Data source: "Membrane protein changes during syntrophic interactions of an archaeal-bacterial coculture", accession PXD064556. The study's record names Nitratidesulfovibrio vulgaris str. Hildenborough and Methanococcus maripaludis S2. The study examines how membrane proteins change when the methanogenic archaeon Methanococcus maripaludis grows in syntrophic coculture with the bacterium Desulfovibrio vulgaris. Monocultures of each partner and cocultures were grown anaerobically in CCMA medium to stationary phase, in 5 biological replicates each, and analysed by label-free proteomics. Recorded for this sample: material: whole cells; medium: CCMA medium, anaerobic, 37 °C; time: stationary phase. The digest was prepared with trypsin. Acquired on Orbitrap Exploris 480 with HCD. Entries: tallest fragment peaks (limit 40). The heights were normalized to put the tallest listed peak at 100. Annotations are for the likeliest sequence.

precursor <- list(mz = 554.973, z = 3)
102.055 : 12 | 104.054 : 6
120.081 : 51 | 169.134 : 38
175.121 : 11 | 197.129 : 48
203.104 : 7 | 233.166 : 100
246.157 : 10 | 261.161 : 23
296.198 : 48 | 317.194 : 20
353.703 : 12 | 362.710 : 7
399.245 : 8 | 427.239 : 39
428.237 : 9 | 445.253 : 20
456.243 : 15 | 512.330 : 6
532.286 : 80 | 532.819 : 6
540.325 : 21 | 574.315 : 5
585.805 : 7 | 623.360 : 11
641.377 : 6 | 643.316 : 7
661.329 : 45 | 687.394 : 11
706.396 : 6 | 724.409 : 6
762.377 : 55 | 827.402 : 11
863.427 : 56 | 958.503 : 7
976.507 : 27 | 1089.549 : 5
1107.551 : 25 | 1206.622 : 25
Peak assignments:
- y(1) +R, 175.121
- y(2) +A, 246.157
- y(3) +A, 317.194
- y(4) +Q, 445.253
- y(5) +S, 532.286
- y(6) +E, 661.329
- y(7) +T, 762.377
- y(8) +T, 863.427
- y(9) +L, 976.507
- y(10) +M, 1107.551
- y(11) +V, 1206.622
- b(2) +FI, 261.161
- b(6), 687.394
- y(6)-H2O, 643.316
- y(9)-H2O, 958.503
- y(10)-H2O, 1089.549
- a(2), 233.166
- internal PV-CO, 169.134
- internal PV, 197.129
- internal TT, 203.104
- internal PVV, 296.198
- internal PVVM, 427.239
- internal PVVML, 540.325
- internal PVVMLT, 641.377
- Imm-E, 102.055
- Imm-M, 104.054
- Imm-F, 120.081
Proposed peptide: FIPVVMLTTESQAAR [0.99]
Modifications: none; Bonds covered: 12 of 14; Source protein: Chemotaxis protein CheY (cheY-1, Q72BP1); Organism: Nitratidesulfovibrio vulgaris; Measured neutral mass: 1661.897 Da; Order not fixed by the main ion series: F1-I2, P3-V4